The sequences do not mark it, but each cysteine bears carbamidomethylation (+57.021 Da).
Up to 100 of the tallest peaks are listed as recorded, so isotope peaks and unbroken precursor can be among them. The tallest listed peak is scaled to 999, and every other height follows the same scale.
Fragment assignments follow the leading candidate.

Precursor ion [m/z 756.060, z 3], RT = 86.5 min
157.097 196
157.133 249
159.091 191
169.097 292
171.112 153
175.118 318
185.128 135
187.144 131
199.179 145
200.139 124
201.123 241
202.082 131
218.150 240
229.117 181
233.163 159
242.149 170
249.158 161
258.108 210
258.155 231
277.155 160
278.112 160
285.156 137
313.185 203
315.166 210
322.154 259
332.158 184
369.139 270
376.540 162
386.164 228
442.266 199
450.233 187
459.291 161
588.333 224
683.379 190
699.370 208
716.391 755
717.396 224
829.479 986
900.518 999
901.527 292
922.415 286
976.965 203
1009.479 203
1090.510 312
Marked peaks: 218.150 [y2]; 459.291 [y4]; 588.333 [y5]; 716.391 [y6]; 829.479 [y7]; 900.518 [y8]; 201.123 [b2]; 315.166 [b3]; 922.415 [b8]; 1090.510 [b10]; 200.139 [y2-H2O]; 442.266 [y4-NH3]; 699.370 [y6-NH3]; 157.133 [int. LA-CO]; 169.097 [int. PA]; 185.128 [int. LA]; 202.082 [int. SN]; 229.117 [int. EV]; 242.149 [int. LQ]; 249.158 [int. YL-CO]; 258.108 [int. QE]; 277.155 [int. YL]; 278.112 [int. NY]; 313.185 [int. ALQ]; 332.158 [int. PAY]; 386.164 [int. QEQ]; 717.396 [y6 iso1]; 901.527 [y8 iso1]
Candidate: LSNYEVDTPAYLALQEQIAK [99%]
Modifications: none
Formula: C102H160N24O34
Monoisotopic mass: 2265.1529 Da
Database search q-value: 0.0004
Protein match: Photosystem I reaction center subunit III (psaF, G9FID6)
Location: 52-71
Species: Phaeocystis antarctica
Observed mass: 2265.158 Da

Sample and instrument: The sample was prepared from Phaeocystis antarctica. Proteolytic enzyme: trypsin. The peptides were measured on Q Exactive.